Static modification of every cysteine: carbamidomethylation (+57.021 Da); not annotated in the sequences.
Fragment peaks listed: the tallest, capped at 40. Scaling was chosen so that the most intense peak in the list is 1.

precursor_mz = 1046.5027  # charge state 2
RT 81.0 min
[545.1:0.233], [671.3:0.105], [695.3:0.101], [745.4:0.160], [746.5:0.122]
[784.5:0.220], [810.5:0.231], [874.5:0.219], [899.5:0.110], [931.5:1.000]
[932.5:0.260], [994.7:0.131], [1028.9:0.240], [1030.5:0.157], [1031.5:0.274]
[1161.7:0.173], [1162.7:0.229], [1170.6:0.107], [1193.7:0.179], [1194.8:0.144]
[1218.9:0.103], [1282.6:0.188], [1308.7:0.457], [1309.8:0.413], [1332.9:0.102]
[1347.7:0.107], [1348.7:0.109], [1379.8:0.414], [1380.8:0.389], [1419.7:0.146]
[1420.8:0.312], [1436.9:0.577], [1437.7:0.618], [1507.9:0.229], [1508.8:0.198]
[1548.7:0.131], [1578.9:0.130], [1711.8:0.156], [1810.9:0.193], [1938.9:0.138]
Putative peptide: IAEAEAAGADYVGEAEYVQK[+8.0142], 99%
Mods: a heavy SILAC label on K20
Chemical formula: C85[13C]6H138N20[15N]2O34
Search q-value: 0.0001
Residues the ladder does not order: I1-E5, A15-K20
Matched peaks: 874.5 -> y7, 931.5 -> y8, 1030.5 -> y9, 1193.7 -> y10, 1308.7 -> y11, 1379.8 -> y12, 1436.9 -> y13, 1507.9 -> y14, 1578.9 -> y15, 784.5 -> b9, 899.5 -> b10, 1161.7 -> b12, 1347.7 -> b14, 1419.7 -> y13-NH3, 695.3 -> b8-H2O, 745.4 -> y6 or y14-H2O++, 932.5 -> y8 isotope, 1194.8 -> y10 isotope, 1309.8 -> y11 isotope, 1348.7 -> b14 isotope, 1380.8 -> y12 isotope, 1437.7 -> y13 isotope, 1508.8 -> y14 isotope

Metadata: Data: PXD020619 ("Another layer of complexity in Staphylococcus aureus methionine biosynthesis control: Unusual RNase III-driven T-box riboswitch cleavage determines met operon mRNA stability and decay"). organism=Staphylococcus aureus subsp. aureus str. Newman. Proteolytic enzyme: trypsin. Fragmented by CID. Fragments were measured at unit resolution, so match them within 0.5 m/z.